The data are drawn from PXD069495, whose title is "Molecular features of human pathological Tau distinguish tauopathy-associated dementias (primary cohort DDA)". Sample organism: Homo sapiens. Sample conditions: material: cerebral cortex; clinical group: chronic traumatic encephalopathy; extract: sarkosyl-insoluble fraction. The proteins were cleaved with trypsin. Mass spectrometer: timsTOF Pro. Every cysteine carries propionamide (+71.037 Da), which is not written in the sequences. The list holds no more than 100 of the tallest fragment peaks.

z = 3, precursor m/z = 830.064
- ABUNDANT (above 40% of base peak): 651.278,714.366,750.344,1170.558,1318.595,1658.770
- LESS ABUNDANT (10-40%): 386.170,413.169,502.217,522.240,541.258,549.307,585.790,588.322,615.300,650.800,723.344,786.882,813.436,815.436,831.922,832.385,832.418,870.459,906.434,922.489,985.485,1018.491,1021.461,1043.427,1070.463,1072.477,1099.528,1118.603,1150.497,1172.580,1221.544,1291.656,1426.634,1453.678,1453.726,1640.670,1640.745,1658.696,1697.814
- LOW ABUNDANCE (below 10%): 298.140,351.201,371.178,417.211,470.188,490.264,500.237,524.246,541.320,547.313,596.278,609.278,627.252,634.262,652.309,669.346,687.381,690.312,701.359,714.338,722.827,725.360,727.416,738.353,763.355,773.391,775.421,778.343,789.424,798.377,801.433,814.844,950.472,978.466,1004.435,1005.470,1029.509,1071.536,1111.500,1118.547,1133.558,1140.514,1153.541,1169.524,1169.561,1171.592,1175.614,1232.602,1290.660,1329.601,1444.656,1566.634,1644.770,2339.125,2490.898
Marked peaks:
- y4, 522.24
- y5, 651.28
- y6, 750.34
- y8, 906.43
- y9, 1021.46
- y10, 1150.50
- y11, 1221.54
- y12, 1318.60
- b3, 371.18
- b4, 502.22
- b5, 615.30
- b6, 714.37
- b7, 813.44
- b8, 870.46
- b9, 985.49
- b10, 1099.53
- b11, 1170.56
- y7-NH3, 832.39
- y9-NH3, 1004.44
- y12-H2O²⁺, 650.80
- y16-NH3, 1658.70
- b11-NH3, 1153.54
- a10, 1071.54
- internal-PAE, 298.14
- internal-VGDN, 386.17
- internal-PAED, 413.17
- internal-PAEDG, 470.19
Possible identities: {"CPVMLVVGDNAPAEDGVVECNSK": "99%"}
Modified residues: only the fixed ones | Formula: C103H170N28O37S3 | Calculated monoisotopic mass: 2487.1444 Da | Matched intensity: 48% | Bond coverage: 16 of 22 | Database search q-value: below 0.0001 | Taxon: Homo sapiens | Observed mass: 2487.170 Da | Residues whose order the peaks leave open: C1-V3, G16-V17, C20-K23